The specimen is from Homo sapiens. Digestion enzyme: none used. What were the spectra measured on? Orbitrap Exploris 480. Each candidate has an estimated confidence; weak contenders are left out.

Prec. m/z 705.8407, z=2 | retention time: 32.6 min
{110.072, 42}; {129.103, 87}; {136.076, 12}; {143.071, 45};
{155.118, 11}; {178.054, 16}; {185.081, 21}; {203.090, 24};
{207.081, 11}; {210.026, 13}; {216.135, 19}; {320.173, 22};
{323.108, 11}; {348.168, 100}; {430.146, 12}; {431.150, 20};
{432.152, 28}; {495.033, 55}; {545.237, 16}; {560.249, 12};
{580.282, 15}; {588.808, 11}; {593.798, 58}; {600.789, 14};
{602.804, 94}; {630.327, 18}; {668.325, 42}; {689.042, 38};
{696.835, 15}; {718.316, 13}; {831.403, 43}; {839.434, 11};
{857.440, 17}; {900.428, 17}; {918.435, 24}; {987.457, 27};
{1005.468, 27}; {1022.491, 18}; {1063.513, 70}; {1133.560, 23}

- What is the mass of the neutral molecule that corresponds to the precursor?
  1409.667 Da, where the mass equals 2 times (m/z − 1.00728).

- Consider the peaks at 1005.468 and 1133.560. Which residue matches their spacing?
  The observed gap, 128.092, agrees with the residue mass of lysine (K), 128.095.

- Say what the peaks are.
  348.168 = b3 | 602.804 = b12^2+ | 1063.513 = y11 | 593.798 = b12-18^2+ | 831.403 = b8 | 668.325 = b13^2+ | 110.072 = immonium H | 1005.468 = b10 | 987.457 = b10-18 | 918.435 = b9 | 1133.560 = b11 | 320.173 = a3 | 216.135 = internal-SK | 900.428 = b9-18 | 580.282 = y6 | 696.835 = p-18^2+ | 600.789 = y12^2+ | 718.316 = b7 | 560.249 = b5 | 207.081 = y2

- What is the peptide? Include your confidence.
  * [Gln->pyro-Glu]-QVHPDTGISSKAMG	confident, 99%